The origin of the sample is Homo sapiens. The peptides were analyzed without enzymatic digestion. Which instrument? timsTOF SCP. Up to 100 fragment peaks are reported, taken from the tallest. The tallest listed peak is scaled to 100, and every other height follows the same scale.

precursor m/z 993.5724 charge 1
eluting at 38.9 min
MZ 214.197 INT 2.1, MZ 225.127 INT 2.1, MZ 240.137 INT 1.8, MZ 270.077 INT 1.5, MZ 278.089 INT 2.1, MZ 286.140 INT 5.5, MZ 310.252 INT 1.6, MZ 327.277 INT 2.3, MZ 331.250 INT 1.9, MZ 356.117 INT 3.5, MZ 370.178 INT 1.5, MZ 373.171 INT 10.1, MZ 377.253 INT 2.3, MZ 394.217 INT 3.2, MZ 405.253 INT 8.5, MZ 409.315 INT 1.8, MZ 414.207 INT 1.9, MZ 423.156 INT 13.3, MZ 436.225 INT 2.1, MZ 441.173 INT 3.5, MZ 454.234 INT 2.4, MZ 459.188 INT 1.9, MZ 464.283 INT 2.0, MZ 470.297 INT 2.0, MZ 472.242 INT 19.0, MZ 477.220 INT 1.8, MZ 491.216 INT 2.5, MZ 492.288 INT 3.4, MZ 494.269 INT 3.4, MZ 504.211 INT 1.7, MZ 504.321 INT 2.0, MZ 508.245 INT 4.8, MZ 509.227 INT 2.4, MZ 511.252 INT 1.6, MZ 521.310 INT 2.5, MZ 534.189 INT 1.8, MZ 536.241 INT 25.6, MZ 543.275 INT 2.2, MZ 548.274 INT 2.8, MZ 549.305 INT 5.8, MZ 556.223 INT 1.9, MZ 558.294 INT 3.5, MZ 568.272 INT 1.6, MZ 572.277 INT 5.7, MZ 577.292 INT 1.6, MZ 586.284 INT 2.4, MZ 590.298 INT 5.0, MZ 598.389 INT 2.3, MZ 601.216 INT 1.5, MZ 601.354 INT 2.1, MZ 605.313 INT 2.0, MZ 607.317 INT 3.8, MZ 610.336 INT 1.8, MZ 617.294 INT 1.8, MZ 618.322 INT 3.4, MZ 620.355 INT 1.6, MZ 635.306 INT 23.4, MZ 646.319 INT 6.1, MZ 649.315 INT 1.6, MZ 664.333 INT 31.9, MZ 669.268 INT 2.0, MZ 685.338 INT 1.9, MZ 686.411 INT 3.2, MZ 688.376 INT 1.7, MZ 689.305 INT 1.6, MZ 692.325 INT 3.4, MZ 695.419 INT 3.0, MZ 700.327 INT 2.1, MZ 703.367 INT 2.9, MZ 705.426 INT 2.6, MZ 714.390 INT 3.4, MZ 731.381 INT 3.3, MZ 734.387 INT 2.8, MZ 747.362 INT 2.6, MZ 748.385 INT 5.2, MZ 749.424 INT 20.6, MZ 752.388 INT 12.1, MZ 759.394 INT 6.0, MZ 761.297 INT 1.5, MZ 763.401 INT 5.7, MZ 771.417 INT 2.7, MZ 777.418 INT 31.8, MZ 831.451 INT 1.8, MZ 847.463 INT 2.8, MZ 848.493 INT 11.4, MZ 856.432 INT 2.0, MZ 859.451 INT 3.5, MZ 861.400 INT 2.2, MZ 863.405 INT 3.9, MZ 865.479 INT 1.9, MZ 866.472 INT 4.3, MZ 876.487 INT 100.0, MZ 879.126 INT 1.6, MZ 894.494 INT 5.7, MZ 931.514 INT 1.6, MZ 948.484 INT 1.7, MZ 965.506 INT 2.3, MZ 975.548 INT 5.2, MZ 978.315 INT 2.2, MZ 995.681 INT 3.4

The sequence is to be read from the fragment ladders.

A neutral mass of 992.565 Da follows from the precursor at m/z 993.5724 with charge 1+.

From the N-terminus, the b series, with one proton (1.007) as its origin:
b(n) 405.253: +404.246 = an unassigned stretch
b(n) 492.288: +87.035 = S
b(n) 549.305: +57.017 = G
b(n) 664.333: +115.028 = D
b(n) 777.418: +113.085 = L/I
b(n) 876.487: +99.069 = V
Step from the last b ion to MH+ less water: 99.07 = V

Result: [404.246]SGDLVV, incomplete where a mass is shown. L = Leu or Ile.

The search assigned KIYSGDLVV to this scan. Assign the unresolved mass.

404.246: KIY, 404.242 by calculation
Whole peptide: calculated 992.554 Da, measured 992.565.

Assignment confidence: 99%
What each peak is: y7 at 752.388; y8 at 865.479; b3 at 405.253; b4 at 492.288; b5 at 549.305; b6 at 664.333; b7 at 777.418; b8 at 876.487; y8-H2O at 847.463; b6-H2O at 646.319; b8-NH3 at 859.451; a3 at 377.253; a4 at 464.283; a5 at 521.310; a7 at 749.424; a8 at 848.493; precursor-H2O at 975.548; int GDL at 286.140; int SGDL at 373.171; int YSGD at 423.156